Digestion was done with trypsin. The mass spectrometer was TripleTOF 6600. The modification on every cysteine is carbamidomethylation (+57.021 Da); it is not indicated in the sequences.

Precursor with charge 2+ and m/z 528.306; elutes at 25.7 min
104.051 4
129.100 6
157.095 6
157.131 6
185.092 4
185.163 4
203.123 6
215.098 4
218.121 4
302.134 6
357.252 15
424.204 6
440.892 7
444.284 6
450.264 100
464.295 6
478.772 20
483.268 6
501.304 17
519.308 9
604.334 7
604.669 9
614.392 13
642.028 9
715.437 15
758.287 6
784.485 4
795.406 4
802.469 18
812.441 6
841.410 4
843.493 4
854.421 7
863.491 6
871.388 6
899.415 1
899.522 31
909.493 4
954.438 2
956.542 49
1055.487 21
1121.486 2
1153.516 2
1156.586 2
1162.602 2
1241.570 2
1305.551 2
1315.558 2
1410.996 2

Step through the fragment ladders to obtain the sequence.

The uncharged mass of the precursor at m/z 528.306 (2+) is 1054.597 Da.

From a start of water plus a proton (19.018), the y ions read from the C-terminal end:
y? 357.252: +338.234 = unidentified residues
y? 444.284: +87.032 = S
y? 501.304: +57.020 = G
y? 614.392: +113.088 = L/I
y? 715.437: +101.045 = T
y? 802.469: +87.032 = S
y? 899.522: +97.053 = P
y? 956.542: +57.020 = G
Delta mass, final y ion to intact peptide (MH+): 99.06 = V

The steps fix VGPSTLGS(338.234 Da), where a mass stands for residues that they leave open. Leu and Ile weigh the same, so both are written L.

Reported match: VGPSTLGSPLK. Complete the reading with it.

Gap 338.234 -> PLK (338.232)
Total: 1054.602 Da calculated, 1054.597 Da from the precursor.

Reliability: 99%
Fragment assignments:
- y3, 357.252
- y4, 444.284
- y5, 501.304
- y6, 614.392
- y7, 715.437
- y8, 802.469
- y9, 899.522
- y9++, 450.264
- y10, 956.542
- y10++, 478.772
- b2, 157.095
- precursor-H2O++, 519.308
- int(PS), 185.092